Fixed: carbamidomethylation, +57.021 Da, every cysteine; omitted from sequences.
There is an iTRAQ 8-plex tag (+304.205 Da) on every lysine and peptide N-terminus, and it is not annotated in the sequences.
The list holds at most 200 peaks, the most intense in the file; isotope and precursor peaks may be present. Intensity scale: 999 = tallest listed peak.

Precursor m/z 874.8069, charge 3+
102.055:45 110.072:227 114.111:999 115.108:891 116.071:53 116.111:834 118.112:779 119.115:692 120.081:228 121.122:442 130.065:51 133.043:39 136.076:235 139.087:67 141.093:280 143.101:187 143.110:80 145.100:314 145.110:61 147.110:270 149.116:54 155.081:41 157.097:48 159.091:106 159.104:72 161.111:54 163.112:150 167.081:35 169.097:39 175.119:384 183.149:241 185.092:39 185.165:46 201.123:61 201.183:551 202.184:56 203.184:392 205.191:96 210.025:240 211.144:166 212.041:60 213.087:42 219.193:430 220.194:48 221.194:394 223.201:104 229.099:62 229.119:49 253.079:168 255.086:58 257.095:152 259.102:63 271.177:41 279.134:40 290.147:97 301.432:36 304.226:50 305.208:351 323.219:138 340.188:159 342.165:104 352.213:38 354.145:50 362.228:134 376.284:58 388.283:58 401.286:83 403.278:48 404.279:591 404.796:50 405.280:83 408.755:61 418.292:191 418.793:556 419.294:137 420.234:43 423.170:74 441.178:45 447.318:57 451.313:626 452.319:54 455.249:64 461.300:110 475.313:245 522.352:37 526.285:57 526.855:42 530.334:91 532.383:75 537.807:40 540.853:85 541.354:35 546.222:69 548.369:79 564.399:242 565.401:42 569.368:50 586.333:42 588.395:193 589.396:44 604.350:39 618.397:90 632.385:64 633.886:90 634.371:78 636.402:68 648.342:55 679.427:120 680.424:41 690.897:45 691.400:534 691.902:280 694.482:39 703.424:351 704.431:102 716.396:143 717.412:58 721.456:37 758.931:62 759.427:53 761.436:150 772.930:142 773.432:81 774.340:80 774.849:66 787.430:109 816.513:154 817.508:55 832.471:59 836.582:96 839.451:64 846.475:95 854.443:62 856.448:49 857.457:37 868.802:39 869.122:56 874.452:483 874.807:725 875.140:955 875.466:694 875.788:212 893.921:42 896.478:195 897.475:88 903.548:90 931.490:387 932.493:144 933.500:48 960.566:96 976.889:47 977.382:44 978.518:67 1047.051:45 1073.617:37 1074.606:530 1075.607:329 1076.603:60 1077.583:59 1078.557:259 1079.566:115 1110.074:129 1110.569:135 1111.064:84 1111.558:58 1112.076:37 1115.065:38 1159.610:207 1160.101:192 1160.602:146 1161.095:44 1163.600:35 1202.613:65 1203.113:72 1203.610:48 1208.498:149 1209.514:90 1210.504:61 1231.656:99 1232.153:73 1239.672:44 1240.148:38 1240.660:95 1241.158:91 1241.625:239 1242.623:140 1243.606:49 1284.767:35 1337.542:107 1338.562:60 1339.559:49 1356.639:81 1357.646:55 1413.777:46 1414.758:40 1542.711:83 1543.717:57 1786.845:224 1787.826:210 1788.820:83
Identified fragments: y1 at 175.119; y3 at 401.286; y4 at 530.334; y6 at 716.396; y7 at 787.430; y9 at 931.490; y10 at 1078.557; y11 at 1241.625; y12 at 1356.639; y14 at 1542.711; y16 at 1786.845; y16²⁺ at 893.921; y17²⁺ at 1110.074; b1 at 404.279; b2 at 836.582; b2²⁺ at 418.793; b4²⁺ at 540.853; b5²⁺ at 569.368; b6²⁺ at 633.886; b7²⁺ at 691.400; b8²⁺ at 772.930; b9²⁺ at 846.475; b14²⁺ at 1047.051; y2-NH3 at 271.177; y8-H2O at 856.448; b16-NH3²⁺ at 1159.610; a1 at 376.284; prec-H2O³⁺ at 868.802; prec-NH3³⁺ at 869.122; prec³⁺ at 874.807; PFGED internal at 546.222; imm(E) at 102.055; imm(Y) at 136.076; reporter ion at 114.111; reporter ion at 115.108; reporter ion at 116.111; reporter ion at 118.112; reporter ion at 119.115; reporter ion at 121.122; b1+i at 405.280; b2²⁺+i at 419.294; b4²⁺+i at 541.354; b7²⁺+i at 691.902; b8²⁺+i at 773.432; y8-H2O+i at 857.457; prec³⁺+i at 875.140; y9+i at 932.493; y9+2i at 933.500; y10+i at 1079.566; y17²⁺+i at 1110.569; y17²⁺+2i at 1111.064; y17²⁺+3i at 1111.558; y11+i at 1242.623; y12+i at 1357.646; y14+i at 1543.717
Best hit: VKPFGEDYFGSAGEELLR
Assignment confidence: firm, 99%
Also possible: n/a
Calculated mass: 2621.3951 Da
Explained intensity: 44%
Bond coverage: 13 of 17
Taxon: Penaeus vannamei
Neutral mass: 2621.399 Da

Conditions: Source organism: Penaeus vannamei. Sample details: material: hepatopancreas; treatment: white spot syndrome virus infection; time: 12 h post infection. Proteins were subjected to digestion with trypsin. Acquisition instrument: Q Exactive HF.